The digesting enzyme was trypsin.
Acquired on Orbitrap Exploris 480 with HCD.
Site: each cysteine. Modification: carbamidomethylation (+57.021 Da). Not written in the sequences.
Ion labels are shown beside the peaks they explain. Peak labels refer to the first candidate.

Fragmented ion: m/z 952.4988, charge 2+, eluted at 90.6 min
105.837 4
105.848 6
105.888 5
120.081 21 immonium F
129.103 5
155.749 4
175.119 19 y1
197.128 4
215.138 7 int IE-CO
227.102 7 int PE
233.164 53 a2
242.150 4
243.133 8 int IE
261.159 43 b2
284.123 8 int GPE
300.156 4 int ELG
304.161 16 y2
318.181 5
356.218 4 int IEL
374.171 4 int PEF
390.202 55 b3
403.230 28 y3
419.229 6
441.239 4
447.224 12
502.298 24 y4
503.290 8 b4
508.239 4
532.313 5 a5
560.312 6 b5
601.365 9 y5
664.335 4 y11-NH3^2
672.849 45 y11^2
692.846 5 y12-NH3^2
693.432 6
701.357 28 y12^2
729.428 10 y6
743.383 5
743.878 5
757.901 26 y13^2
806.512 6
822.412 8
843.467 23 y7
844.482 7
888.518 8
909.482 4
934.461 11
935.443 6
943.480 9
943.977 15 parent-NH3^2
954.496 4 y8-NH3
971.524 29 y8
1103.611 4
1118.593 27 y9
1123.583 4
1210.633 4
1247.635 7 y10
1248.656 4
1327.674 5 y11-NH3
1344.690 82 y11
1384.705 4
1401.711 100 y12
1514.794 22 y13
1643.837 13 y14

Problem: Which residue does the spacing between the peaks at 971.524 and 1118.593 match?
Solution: The residue matching the gap of 147.069 is phenylalanine (F), residue mass 147.068.

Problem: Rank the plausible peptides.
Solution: FIELGPEFQNQVVVER, probability 99%